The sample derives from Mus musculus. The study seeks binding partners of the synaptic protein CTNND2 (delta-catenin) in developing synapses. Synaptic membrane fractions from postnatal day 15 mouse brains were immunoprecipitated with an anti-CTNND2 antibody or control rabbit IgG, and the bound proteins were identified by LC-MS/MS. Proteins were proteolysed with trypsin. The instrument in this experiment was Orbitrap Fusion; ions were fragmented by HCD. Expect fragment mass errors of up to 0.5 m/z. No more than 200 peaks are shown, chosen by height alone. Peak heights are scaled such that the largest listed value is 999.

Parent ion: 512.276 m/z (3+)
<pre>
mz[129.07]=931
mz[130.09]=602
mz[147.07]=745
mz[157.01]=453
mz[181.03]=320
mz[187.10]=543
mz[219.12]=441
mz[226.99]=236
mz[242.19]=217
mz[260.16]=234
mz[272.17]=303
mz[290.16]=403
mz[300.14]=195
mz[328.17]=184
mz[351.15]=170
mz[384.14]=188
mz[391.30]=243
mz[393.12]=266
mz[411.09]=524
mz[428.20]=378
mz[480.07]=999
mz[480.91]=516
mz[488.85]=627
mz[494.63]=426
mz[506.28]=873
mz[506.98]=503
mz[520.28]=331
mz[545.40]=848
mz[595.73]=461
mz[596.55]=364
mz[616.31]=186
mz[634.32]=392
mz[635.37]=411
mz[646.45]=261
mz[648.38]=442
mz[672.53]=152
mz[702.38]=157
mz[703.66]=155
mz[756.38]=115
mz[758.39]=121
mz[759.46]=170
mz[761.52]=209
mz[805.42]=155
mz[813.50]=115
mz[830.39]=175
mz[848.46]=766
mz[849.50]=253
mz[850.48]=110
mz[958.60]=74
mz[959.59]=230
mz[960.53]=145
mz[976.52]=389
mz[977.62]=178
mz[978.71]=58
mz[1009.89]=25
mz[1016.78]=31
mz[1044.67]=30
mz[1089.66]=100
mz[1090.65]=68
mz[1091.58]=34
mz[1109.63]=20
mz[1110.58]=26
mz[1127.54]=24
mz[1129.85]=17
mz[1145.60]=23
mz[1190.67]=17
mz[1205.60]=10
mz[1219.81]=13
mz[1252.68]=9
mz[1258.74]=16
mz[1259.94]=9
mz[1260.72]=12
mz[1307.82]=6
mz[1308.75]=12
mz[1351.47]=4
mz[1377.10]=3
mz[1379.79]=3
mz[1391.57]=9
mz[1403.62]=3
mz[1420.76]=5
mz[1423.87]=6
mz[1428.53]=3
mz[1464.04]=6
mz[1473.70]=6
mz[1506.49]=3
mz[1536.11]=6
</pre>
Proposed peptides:
1. QDTTIQSLKEMLK - 0.99
Modified residues: none | Share of listed intensity explained: 50% | Cleavages seen: 12 of 12 | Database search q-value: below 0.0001 | From protein: Myomegalin (Pde4dip, Q80YT7) | Position in protein: 279-291
Peaks accounted for: [(129.07, "y1-H2O"), (147.07, "y1"), (226.99, "b2-NH3"), (242.19, "y2-H2O"), (260.16, "y2"), (328.17, "b3-NH3"), (391.30, "y3"), (428.20, "b4-H2O"), (488.85, "y8²⁺"), (506.28, "precursor-H2O³⁺"), (520.28, "y4"), (545.40, "y9²⁺"), (595.73, "y10²⁺"), (646.45, "y11²⁺"), (648.38, "y5"), (703.66, "y12²⁺"), (756.38, "b7-H2O"), (761.52, "y6"), (848.46, "y7"), (849.50, "y7 13C"), (958.60, "y8-H2O"), (959.59, "y8-NH3"), (960.53, "y8-NH3 13C"), (976.52, "y8"), (977.62, "y8 13C"), (1089.66, "y9"), (1090.65, "y9 13C"), (1127.54, "b10-NH3"), (1190.67, "y10")]